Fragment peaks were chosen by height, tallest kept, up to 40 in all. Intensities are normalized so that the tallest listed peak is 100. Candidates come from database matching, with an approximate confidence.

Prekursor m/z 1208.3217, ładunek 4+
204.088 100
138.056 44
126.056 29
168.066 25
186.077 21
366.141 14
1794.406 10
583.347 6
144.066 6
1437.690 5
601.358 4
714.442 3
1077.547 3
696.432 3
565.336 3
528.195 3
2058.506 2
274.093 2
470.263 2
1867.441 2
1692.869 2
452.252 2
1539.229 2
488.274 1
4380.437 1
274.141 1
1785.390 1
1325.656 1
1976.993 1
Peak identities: none
Top hit: unassigned

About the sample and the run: The sample was taken from Homo sapiens. Recorded for this sample: strain: A375 melanoma cell line; material: cells; extract: streptavidin enrichment of biotinylated proteins. The digest was prepared with trypsin. Measured on Q Exactive (HCD).